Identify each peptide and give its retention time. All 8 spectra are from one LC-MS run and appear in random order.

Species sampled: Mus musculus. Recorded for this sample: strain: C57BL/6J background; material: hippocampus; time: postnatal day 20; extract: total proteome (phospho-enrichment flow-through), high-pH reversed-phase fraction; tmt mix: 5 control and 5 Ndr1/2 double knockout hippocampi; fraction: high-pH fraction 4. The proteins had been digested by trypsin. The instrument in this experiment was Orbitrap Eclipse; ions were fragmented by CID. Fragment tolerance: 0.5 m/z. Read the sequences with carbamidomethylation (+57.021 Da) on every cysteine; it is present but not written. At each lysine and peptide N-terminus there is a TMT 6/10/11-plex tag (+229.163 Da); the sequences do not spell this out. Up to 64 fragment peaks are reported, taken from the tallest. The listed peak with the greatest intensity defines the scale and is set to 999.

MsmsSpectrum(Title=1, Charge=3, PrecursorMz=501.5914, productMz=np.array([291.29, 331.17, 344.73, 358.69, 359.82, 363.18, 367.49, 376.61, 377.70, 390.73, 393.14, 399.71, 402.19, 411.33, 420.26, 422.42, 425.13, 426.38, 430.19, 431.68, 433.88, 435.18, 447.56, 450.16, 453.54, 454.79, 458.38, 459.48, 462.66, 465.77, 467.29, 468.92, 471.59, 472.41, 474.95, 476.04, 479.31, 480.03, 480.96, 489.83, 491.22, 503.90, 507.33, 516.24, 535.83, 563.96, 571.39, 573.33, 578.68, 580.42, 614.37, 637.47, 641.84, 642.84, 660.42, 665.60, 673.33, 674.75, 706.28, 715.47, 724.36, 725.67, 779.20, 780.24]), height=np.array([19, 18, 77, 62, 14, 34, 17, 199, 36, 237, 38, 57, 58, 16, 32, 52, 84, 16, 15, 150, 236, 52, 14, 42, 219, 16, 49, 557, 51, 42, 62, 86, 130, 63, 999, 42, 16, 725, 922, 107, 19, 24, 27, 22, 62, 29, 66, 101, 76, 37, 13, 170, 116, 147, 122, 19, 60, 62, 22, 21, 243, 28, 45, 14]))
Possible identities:
#1 M(ox)GHAHSGM(ox)GK (99%)
What each peak is:
431.68,y6^2
433.88,b6^2
453.54,b7-18^2
571.39,b3
580.42,y3
637.47,y4
724.36,y5
tR = 19.3 min

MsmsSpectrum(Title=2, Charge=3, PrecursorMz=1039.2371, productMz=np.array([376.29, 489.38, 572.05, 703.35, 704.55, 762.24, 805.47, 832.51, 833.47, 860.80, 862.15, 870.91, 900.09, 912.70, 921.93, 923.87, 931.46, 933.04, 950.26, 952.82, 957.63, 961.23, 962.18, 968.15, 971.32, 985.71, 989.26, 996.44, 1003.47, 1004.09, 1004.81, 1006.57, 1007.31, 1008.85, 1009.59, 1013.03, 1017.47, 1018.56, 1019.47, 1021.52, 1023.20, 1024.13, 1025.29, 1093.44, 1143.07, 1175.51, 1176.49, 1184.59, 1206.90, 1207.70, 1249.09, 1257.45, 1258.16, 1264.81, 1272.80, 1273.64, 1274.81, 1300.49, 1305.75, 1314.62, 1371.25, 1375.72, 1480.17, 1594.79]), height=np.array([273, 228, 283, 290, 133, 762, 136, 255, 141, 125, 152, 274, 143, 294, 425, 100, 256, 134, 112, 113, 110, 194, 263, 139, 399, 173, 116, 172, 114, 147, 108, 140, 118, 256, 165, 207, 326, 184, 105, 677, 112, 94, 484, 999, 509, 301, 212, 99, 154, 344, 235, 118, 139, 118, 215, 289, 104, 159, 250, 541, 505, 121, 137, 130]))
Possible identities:
#1 RGEPPLSVLTQDSMTVEDVETLIK (99%)
What each peak is:
376.29,y1
489.38,y2
572.05,b3
703.35,y4
704.55,y4 M+1
762.24,b12^2
805.47,b13^2
832.51,y5
833.47,y5 M+1
870.91,b14^2
921.93,b15^2
931.46,y6
971.32,b16^2
1093.44,b18^2
1143.07,b19^2
1175.51,y8
1176.49,y8 M+1
1206.90,b20^2
1257.45,b21^2 or y9-17
1272.80,y21^2
1314.62,b22^2
1375.72,y10
tR = 149.8 min

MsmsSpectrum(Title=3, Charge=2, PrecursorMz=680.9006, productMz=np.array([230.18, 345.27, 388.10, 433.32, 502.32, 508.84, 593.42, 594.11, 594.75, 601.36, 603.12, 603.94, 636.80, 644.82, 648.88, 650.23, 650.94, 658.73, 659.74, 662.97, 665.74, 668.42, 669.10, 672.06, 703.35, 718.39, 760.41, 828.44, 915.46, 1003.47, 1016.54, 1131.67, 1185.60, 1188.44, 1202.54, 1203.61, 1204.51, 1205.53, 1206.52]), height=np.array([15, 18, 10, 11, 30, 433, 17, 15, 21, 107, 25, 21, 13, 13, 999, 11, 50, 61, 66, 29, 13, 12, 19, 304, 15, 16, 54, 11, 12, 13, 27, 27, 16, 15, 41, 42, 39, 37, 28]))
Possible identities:
#1 DTSARPAGK (99%)
What each peak is:
433.32,y2
508.84,y8^2
601.36,y4
672.06,precursor-18^2
760.41,b5
1016.54,y8
tR = 24.5 min

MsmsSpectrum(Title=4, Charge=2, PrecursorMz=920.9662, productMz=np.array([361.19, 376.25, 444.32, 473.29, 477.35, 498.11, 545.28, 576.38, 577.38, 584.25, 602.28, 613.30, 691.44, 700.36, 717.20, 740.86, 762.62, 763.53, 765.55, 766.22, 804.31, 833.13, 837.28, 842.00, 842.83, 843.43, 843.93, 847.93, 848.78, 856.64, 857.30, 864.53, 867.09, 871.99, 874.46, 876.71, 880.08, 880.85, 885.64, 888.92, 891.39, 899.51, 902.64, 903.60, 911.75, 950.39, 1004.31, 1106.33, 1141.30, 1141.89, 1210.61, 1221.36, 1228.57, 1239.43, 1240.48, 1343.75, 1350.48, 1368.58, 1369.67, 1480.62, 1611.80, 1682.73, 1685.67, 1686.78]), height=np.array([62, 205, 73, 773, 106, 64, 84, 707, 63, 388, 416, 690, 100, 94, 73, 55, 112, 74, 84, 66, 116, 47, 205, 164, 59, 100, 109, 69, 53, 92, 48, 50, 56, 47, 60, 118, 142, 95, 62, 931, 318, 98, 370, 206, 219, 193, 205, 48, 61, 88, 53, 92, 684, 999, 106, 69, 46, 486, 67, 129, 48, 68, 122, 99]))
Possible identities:
#1 MHDSHLSSDEPK (99%)
What each peak is:
361.19,b1
376.25,y1
473.29,y2
498.11,b2
584.25,y3-18
602.28,y3
613.30,b3
700.36,b4 or y4-17
717.20,y4
740.86,y11^2
804.31,y5
837.28,b5
874.46,y6-17
891.39,y6
911.75,precursor-18^2
950.39,b6
1106.33,b8-18
1210.61,y9-18
1228.57,y9
1239.43,b9
1240.48,b9 M+1
1350.48,b10-18
1368.58,b10
1369.67,b10 M+1
1480.62,y11
tR = 31.9 min

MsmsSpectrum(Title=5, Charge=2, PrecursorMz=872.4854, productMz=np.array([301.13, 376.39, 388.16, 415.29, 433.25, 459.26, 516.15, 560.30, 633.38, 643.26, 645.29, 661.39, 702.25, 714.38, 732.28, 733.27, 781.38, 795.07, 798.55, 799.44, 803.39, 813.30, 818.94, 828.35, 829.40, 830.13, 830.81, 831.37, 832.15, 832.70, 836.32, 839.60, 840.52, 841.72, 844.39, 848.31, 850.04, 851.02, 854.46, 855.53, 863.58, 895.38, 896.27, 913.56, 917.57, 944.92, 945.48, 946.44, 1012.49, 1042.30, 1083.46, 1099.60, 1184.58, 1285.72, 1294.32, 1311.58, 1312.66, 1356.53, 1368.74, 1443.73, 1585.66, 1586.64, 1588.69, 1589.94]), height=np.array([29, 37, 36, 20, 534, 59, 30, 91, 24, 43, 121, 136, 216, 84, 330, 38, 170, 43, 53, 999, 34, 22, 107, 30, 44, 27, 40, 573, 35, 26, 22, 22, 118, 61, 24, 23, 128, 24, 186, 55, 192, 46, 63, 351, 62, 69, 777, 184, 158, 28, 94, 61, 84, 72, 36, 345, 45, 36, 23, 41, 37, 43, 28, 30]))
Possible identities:
#1 ASATTAVNPGPDGK (99%)
What each peak is:
301.13,b1
388.16,b2
415.29,y2-18
433.25,y2
459.26,b3
560.30,b4
633.38,a5
645.29,y4
661.39,b5
702.25,y5
714.38,b6-18
732.28,b6
733.27,b6 M+1
781.38,y6-18
799.44,y6
803.39,a7
813.30,b7-18
831.37,b7
863.58,precursor-18^2
895.38,y7-18
913.56,y7
945.48,b8
946.44,b8 M+1
1012.49,y8
1083.46,y9
1099.60,b10
1184.58,y10
1285.72,y11
1311.58,b12
1312.66,b12 M+1
1356.53,y12
1368.74,b13
1443.73,y13
tR = 44.0 min

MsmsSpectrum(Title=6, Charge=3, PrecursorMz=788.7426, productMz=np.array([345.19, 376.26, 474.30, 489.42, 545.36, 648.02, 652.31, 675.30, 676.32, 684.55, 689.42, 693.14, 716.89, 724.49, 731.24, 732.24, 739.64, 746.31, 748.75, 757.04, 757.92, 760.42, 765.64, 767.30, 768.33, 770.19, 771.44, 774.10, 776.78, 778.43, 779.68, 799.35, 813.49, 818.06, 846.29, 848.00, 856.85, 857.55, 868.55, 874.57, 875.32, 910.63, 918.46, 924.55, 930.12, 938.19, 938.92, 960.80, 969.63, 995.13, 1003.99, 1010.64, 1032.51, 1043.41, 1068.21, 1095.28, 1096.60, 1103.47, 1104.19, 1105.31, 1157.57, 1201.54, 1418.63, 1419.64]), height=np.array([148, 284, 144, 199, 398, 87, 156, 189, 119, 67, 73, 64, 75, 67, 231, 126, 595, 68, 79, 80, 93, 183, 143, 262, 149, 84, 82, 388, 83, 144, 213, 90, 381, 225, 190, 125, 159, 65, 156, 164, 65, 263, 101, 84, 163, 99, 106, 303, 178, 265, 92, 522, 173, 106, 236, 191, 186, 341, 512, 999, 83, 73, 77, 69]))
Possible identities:
#1 DAEMDRIFSTTESYLK (99%)
What each peak is:
345.19,b1
376.26,y1
474.30,b6^2
489.42,y2
545.36,b3
648.02,b9^2
689.42,b10-18^2
739.64,y4
748.75,b11^2
813.49,b12^2
848.00,b13-18^2
856.85,b13^2
868.55,y5
910.63,y13^2
938.92,b14^2
969.63,y6
995.13,b15^2
1010.64,y15^2
1157.57,y8
tR = 128.3 min

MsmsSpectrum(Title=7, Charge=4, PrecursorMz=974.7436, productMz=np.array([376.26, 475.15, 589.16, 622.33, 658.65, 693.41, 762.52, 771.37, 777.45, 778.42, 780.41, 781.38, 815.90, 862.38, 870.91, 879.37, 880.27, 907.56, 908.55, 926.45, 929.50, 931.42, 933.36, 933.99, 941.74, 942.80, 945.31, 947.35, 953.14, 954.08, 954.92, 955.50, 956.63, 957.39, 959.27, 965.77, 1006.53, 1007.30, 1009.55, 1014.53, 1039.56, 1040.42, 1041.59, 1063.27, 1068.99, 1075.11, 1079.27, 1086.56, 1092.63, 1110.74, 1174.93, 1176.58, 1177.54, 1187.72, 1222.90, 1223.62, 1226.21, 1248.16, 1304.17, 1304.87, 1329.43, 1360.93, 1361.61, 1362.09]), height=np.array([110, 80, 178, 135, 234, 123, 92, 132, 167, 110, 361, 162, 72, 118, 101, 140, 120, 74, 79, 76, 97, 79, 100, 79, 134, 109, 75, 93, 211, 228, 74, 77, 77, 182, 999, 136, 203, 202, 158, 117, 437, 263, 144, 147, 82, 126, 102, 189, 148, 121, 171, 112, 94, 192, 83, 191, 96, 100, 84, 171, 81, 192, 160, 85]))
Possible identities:
#1 GGSNLIPLEGRDDM(ox)LDVETDAYIHCVSAFVK (99%)
What each peak is:
376.26,y1
475.15,y2
622.33,y3
693.41,y4
762.52,y11^2 or y5-18
771.37,b6
777.45,b13^2
780.41,y5
781.38,y5 M+1
879.37,y6
907.56,b15^2
1014.53,b17^2
1039.56,y7
1040.42,y7 M+1
1079.27,b18^2
1092.63,b9-18
1110.74,b9
1176.58,y8
1177.54,y8 M+1
1222.90,b21^2
1304.17,b22^2
1360.93,b23^2
tR = 141.0 min

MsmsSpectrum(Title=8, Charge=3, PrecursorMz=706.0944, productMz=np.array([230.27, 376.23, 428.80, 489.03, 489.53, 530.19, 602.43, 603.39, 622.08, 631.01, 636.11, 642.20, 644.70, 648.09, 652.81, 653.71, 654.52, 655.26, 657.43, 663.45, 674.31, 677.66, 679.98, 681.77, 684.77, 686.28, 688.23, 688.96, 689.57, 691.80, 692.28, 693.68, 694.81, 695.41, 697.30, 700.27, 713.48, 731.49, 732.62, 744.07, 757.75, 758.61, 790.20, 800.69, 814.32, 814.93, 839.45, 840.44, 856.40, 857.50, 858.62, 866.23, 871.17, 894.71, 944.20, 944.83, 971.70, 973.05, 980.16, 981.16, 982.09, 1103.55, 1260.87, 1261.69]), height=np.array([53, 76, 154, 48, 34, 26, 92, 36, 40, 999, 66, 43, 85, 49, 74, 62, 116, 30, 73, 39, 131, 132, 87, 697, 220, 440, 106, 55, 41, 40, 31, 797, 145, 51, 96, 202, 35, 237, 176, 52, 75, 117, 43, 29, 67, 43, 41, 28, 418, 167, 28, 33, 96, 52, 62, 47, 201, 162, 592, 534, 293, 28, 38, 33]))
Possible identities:
#1 VQRQDGKDEIIK (99%)
What each peak is:
376.23,y1
428.80,b5^2
489.53,y2
602.43,y3 or y6^2
631.01,y7^2
636.11,b7^2
684.77,b8-18^2 or b8-17^2
688.23,y8^2
693.68,b8^2
700.27,precursor-18^3
731.49,y4
839.45,b5-17
840.44,b5-17 M+1
856.40,b5
857.50,b5 M+1
871.17,b11^2
894.71,y11^2
1260.87,y7
1261.69,y7 M+1
tR = 44.1 min